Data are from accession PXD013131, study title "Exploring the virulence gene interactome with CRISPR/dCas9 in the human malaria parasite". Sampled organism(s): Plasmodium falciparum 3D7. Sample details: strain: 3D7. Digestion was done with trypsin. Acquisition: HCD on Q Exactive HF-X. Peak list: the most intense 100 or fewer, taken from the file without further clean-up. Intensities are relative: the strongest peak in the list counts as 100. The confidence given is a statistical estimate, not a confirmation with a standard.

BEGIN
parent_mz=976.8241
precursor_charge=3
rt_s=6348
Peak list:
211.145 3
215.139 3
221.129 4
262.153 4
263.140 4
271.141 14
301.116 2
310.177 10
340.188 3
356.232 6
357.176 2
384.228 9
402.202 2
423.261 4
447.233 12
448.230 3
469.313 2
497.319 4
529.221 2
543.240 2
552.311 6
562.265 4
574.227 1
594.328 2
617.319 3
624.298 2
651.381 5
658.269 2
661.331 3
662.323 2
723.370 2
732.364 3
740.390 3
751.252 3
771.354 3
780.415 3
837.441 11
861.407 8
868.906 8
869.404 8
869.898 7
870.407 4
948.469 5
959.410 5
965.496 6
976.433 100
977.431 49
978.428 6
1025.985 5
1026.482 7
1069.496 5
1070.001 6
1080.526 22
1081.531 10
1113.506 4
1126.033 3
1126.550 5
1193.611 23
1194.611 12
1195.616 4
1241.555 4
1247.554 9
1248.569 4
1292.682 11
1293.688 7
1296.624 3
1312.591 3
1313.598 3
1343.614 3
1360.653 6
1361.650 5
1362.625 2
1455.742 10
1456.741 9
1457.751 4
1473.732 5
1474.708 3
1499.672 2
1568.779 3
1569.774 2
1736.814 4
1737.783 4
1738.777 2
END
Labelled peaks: y2+ 310.177, y3+ 423.261, y4+ 552.311, y5+ 651.381, y6+ 780.415, y7+ 837.441, y8+ 965.496, y9+ 1080.526, y10+ 1193.611, y11+ 1292.682, y12+ 1455.742, b3+ 271.141, b4+ 384.228, b5+ 497.319, b7+ 740.390, b12+ 1247.554, b13+ 1360.653, b14+ 1473.732, y8-NH3+ 948.469, b6-NH3+ 594.328, b7-NH3+ 723.370, b13-NH3+ 1343.614, a4+ 356.232, a5+ 469.313, int YV 263.140, int NEG 301.116, int INE 357.176, y9+ isotope 1081.531, y10+ isotope 1194.611, y10+ 2nd isotope 1195.616, y11+ isotope 1293.688, b13+ isotope 1361.650, y12+ isotope 1456.741, y12+ 2nd isotope 1457.751
Plausible peptides:
- GVNIINEGDYGDLLYVIDQGEVEIYK, 99%
Modified residues: none; Calculated mass: 2927.4440 Da; Bond coverage: 17 of 25; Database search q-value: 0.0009; Source protein: cAMP-dependent protein kinase regulatory subunit (PF3D7_1223100, Q7KQK0); Species: Plasmodium falciparum; Precursor neutral mass: 2927.450 Da; Residues the ladder does not order: G1-N3, N6-E7, G8-D12, Y25-K26